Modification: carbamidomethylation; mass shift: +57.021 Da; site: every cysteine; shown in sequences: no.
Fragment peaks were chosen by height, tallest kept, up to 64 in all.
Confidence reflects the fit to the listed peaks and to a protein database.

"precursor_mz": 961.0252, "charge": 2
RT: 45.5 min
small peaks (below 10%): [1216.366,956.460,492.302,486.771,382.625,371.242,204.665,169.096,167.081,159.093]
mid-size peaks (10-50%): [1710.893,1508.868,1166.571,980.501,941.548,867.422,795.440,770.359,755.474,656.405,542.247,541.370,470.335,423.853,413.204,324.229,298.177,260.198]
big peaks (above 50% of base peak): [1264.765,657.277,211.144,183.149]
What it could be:
1. PLSDEDPLLWVDAPLIK - 0.99
Elemental formula: C90H141N19O27
Theoretical neutral mass: 1920.0244 Da
Precursor error: +5.9 ppm
Matched intensity: 83%
Stretches of unproven order: P1-L2, P7-L8, P14-L15, I16-K17
Peak assignments: 159.093 (imm(W)), 169.096 (int. AP), 183.149 (a2), 211.144 (b2), 260.198 (y2), 298.177 (b3), 324.229 (int. PLL), 413.204 (b4), 470.335 (y4), 541.370 (y5), 542.247 (b5), 656.405 (y6), 657.277 (b6), 755.474 (y7), 867.422 (b8), 941.548 (y8), 980.501 (b9), 1166.571 (b10), 1264.765 (y11), 1710.893 (y15)

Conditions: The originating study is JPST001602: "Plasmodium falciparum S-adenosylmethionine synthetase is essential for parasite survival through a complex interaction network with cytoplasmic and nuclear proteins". Peptides were produced with trypsin as the protease. Dissociation method: HCD.